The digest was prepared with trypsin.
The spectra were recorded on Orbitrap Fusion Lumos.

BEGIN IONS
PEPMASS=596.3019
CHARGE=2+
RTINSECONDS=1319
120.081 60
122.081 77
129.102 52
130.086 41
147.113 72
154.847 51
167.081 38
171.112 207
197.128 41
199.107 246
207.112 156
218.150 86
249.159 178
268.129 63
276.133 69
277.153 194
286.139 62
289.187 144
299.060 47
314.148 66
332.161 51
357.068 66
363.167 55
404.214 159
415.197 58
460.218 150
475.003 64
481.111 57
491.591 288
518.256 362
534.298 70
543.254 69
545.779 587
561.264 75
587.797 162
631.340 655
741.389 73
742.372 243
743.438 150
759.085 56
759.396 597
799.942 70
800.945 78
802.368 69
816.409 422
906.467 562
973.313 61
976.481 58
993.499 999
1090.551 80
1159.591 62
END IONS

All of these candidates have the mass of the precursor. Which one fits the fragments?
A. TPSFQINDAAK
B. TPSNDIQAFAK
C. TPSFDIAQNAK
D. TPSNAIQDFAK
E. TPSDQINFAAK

It's A: TPSFQINDAAK.

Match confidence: confident
Assignments: 120.08 [imm F]; 129.10 [y1-H2O]; 130.09 [y1-NH3]; 147.11 [y1]; 171.11 [a2]; 199.11 [b2]; 218.15 [y2]; 268.13 [b3-H2O]; 276.13 [internal FQ]; 286.14 [b3]; 289.19 [y3]; 314.15 [internal PSF-H2O]; 332.16 [internal PSF]; 363.17 [internal SFQ]; 404.21 [y4]; 415.20 [b4-H2O]; 460.22 [internal PSFQ]; 518.26 [y5]; 543.25 [b5-H2O]; 545.78 [y10^2]; 561.26 [b5]; 631.34 [y6]; 741.39 [y7-H2O]; 742.37 [y7-NH3]; 759.40 [y7]; 906.47 [y8]; 976.48 [y9-NH3]; 993.50 [y9]; 1090.55 [y10]